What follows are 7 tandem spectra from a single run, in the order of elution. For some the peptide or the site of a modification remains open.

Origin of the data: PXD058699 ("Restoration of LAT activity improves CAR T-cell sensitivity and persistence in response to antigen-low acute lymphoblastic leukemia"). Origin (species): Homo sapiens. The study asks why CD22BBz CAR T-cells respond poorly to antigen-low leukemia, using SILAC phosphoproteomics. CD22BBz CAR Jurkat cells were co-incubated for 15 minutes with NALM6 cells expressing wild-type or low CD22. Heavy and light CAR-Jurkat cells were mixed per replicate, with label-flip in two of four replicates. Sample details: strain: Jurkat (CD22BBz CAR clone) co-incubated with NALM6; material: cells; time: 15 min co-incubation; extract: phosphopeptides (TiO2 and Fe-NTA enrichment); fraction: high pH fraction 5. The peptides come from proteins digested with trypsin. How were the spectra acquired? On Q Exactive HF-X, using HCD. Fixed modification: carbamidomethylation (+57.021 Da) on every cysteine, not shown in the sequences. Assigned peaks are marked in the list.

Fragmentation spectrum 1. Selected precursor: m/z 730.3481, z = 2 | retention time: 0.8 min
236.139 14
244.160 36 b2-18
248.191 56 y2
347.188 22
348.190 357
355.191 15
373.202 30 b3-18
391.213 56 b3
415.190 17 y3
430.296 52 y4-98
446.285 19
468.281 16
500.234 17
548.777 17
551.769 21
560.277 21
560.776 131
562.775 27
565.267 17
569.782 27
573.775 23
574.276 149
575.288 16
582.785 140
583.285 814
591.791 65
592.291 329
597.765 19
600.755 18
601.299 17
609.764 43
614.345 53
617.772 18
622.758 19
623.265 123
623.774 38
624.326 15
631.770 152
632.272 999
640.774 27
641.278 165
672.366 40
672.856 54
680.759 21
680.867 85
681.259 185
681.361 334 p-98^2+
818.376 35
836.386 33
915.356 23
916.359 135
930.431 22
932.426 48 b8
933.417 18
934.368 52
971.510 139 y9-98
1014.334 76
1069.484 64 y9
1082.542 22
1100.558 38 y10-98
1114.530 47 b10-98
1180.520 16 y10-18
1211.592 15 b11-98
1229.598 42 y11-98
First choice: K[Label:2H(4)]EEPSQNDIS[Phospho]PK[Label:2H(4)]
Conf.: high, 98%

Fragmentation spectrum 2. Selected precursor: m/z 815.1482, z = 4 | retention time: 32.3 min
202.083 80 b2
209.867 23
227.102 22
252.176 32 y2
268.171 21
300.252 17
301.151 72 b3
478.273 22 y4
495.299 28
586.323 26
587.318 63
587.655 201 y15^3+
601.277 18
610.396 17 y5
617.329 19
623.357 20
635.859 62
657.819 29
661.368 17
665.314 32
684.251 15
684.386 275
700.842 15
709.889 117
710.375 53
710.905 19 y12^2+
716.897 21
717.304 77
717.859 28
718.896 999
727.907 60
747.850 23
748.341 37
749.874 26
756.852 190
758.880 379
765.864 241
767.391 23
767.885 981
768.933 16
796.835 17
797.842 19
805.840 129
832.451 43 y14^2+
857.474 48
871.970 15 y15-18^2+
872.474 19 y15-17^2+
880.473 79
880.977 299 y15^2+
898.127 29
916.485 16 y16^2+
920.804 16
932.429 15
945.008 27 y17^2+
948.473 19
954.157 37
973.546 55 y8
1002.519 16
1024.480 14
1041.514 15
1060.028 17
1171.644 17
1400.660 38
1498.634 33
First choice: SNVVS[Phospho]PTK[Label:2H(4)]NEDNGAPENSVEK[Label:2H(4)]PHEK[Label:2H(4)]PEAR[Label:13C(6)]
Conf.: fairly high, 85%
Other contenders: something else - very low, 15%

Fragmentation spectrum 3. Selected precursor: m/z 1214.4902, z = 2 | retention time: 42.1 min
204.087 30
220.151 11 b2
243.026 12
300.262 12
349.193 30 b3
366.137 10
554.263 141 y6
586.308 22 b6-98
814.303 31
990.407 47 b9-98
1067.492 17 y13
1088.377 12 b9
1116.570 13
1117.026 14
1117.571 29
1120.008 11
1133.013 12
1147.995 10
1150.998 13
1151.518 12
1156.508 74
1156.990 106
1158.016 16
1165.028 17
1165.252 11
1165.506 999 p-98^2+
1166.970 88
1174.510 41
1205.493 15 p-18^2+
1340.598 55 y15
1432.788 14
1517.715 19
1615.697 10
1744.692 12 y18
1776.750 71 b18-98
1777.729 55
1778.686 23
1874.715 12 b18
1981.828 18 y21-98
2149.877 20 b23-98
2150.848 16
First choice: GR[Label:13C(6)]EPAS[Phospho]CEDLCGGGVGADGGGSDR[Label:13C(6)]
Conf.: fairly high, 90%

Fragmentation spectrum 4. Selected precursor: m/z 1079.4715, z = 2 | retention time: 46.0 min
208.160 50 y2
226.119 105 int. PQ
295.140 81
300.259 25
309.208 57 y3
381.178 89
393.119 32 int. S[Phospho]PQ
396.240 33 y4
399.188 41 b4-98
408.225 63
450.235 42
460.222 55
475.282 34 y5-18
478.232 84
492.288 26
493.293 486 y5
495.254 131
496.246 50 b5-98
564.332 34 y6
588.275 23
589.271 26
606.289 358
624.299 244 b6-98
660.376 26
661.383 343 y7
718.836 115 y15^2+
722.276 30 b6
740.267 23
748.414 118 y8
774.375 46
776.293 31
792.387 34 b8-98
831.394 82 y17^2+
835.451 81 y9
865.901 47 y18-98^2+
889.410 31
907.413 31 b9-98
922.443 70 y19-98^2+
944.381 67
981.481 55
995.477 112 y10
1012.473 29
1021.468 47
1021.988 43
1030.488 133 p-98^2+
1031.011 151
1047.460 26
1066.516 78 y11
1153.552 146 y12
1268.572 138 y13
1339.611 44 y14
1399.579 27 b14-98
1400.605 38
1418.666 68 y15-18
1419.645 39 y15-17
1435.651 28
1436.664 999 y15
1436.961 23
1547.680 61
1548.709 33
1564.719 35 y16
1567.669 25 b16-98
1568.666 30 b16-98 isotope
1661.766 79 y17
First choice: ESIS[Phospho]PQPADSACSSPAPSTGK[Label:2H(4)]
Conf.: high, 99%

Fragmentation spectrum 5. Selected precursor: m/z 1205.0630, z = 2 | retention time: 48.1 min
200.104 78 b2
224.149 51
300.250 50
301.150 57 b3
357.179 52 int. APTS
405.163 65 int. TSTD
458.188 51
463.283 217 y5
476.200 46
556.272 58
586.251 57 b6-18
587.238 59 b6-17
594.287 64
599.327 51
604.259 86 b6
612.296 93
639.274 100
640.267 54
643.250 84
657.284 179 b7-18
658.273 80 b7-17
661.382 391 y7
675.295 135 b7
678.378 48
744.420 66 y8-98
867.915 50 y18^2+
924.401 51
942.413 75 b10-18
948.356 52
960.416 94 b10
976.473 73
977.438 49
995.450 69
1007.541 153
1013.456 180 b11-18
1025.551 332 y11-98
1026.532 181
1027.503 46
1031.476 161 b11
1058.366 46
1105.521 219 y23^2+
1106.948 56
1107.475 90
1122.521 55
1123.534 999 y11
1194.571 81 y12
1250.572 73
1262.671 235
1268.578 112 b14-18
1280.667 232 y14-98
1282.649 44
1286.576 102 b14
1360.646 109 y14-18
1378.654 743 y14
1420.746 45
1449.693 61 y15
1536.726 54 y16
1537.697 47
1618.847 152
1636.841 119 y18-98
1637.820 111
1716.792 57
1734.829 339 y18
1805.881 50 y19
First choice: AQTSTDAPTSAPSAPPST[Phospho]PTPSAGK[Label:2H(4)]
Conf.: fairly high, 85%
Other contenders: AQTSTDAPTSAPSAPPS[Phospho]TPTPSAGK[Label:2H(4)] - very low, 10%
Positional isomers that this scan does not fully resolve.

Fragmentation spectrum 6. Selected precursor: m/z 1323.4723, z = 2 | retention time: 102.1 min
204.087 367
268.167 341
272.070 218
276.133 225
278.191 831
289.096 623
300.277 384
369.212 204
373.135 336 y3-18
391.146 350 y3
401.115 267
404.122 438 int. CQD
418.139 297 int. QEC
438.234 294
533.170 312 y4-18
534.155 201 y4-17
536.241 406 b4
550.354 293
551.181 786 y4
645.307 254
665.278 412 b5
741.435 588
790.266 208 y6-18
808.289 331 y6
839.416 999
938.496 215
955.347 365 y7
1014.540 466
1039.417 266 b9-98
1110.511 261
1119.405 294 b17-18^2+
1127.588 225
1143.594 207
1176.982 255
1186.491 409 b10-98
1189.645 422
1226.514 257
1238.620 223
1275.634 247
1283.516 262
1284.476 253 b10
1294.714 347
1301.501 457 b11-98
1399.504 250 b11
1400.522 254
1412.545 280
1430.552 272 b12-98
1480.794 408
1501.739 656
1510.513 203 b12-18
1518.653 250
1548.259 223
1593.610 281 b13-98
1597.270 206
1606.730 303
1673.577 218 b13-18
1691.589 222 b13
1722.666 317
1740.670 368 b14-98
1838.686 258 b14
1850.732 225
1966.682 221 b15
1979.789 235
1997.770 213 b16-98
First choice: ER[Label:13C(6)]EDESSS[Phospho]MFDEYFQECQDE
Conf.: low, 45%
Other contenders: ER[Label:13C(6)]EDESS[Phospho]SMFDEYFQECQDE - very low, 30%; ER[Label:13C(6)]EDES[Phospho]SSMFDEYFQECQDE - very low, 25%
Positional isomers that this scan does not fully resolve.

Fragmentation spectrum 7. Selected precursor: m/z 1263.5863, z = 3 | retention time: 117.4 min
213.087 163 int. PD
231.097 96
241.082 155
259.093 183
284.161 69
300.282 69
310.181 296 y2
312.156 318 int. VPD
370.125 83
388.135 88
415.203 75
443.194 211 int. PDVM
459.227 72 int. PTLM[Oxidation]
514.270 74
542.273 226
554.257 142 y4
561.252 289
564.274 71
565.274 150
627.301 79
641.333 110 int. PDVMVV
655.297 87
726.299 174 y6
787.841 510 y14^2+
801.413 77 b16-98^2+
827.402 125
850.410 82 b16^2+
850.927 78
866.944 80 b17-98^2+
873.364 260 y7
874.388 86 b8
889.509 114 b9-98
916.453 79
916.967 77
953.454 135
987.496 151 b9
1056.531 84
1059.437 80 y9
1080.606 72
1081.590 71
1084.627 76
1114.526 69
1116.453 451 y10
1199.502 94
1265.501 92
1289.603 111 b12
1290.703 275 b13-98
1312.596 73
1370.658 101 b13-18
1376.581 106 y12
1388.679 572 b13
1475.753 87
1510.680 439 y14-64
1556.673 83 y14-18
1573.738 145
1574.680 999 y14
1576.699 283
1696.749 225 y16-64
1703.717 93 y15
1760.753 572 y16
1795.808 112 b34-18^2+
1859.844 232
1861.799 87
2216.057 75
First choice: K[Label:2H(4)]S[Phospho]PASTFALSSQVPDVMVVGEPTLM[Oxidation]GGEFGDEDER[Label:13C(6)]
Conf.: medium, 65%
Other contenders: K[Label:2H(4)]SPAS[Phospho]TFALSSQVPDVMVVGEPTLM[Oxidation]GGEFGDEDER[Label:13C(6)] - very low, 15%; K[Label:2H(4)]SPAST[Phospho]FALSSQVPDVMVVGEPTLM[Oxidation]GGEFGDEDER[Label:13C(6)] - very low, 10%
Positional isomers that this scan does not fully resolve.